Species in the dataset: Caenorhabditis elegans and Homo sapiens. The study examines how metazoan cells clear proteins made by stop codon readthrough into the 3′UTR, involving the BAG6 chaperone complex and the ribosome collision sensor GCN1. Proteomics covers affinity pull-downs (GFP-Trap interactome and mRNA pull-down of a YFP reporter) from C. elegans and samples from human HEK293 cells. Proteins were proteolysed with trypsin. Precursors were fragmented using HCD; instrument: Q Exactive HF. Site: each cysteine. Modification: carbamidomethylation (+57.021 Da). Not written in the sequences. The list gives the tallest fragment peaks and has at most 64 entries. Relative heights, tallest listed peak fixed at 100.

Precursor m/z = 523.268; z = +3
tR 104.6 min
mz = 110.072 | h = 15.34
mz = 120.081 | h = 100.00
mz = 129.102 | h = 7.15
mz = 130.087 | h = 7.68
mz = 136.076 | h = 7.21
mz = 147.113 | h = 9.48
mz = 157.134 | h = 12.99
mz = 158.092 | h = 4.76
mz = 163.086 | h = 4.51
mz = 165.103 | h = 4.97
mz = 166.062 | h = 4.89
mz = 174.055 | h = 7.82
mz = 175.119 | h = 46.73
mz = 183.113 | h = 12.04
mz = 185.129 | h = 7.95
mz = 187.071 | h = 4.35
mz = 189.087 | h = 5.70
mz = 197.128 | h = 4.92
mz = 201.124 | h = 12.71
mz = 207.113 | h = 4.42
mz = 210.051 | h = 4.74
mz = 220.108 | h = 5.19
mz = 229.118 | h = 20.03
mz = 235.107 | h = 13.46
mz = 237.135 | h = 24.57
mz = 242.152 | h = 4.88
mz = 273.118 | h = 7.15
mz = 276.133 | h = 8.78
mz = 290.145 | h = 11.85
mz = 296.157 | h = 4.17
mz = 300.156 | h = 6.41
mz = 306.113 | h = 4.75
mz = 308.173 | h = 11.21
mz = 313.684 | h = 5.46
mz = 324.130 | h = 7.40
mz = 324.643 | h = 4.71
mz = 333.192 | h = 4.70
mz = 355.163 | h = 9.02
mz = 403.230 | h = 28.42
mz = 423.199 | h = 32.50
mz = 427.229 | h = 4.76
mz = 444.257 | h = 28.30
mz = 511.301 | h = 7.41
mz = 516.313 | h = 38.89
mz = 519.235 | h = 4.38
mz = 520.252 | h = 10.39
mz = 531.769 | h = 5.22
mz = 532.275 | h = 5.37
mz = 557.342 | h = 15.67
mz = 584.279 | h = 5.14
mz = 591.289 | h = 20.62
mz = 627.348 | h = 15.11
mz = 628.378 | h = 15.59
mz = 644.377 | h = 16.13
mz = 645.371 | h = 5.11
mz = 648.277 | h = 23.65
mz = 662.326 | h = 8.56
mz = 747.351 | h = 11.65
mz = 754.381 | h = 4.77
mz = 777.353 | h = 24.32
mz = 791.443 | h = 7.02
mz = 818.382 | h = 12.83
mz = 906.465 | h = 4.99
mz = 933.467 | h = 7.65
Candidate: VHADPAADFQILDR
Estimated probability: 0.99
Formula: C69H106N20O22
Calculated monoisotopic mass: 1566.7791 Da
Matched intensity: 62%
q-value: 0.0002
Protein match: 5'-3' exoribonuclease 1 (xrn-1, Q9BHK7)
Measured neutral mass: 1566.782 Da
Assigned peaks: immonium H at 110.07, immonium F at 120.08, y1-NH3 at 158.09, y1 at 175.12, internal AD at 187.07, internal LD-CO at 201.12, internal LD at 229.12, b2 at 237.14, internal QI at 242.15, y2-NH3 at 273.12, internal FQ at 276.13, y2 at 290.15, b3 at 308.17, y5-H2O 2+ at 313.68, internal HAD at 324.13, internal ADPA at 355.16, y3 at 403.23, b4 at 423.20, y4 at 516.31, b5 at 520.25, b6 at 591.29, y5-NH3 at 627.35, y5 at 644.38, b7 at 662.33, b8 at 777.35, y6 at 791.44, y7 at 906.47